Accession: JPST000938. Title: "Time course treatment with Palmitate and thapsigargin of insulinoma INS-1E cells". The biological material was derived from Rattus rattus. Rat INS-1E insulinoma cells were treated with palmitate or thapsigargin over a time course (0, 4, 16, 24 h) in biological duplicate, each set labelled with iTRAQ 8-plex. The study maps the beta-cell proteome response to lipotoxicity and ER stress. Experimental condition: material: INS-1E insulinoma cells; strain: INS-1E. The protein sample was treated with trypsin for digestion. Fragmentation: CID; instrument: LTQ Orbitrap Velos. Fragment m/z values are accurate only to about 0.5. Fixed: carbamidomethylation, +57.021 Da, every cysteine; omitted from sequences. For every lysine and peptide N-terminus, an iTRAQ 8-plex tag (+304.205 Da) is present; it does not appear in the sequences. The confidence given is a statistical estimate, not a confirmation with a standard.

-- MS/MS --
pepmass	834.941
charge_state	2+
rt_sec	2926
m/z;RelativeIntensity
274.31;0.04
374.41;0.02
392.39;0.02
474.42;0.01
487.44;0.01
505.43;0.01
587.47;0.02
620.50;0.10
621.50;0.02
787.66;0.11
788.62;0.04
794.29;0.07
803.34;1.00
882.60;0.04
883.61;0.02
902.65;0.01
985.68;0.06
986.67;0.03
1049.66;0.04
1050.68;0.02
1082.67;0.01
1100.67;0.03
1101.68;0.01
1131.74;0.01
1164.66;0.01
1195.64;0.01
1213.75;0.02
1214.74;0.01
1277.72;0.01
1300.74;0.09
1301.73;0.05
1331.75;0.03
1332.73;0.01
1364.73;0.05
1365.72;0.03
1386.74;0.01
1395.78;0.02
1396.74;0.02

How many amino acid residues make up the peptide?
Its length is 12 residues.

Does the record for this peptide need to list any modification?
Yes, it has oxidation on M4.

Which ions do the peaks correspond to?
y2 (274.31), b1 (392.39), y4 (474.42), b2-H2O (487.44), b2 (505.43), y5 (587.47), b3 (620.50), b3 13C (621.50), y7 (787.66), y7 13C (788.62), b5 (882.60), b5 13C (883.61), y9 (1049.66), y9 13C (1050.68), b7 (1082.67), b10 (1395.78), b10 13C (1396.74)

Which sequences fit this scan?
{"SLDM[+15.9949]DSIIAEVR": "99%"}

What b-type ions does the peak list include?
b1, b2, b3, b5, b7 and b10.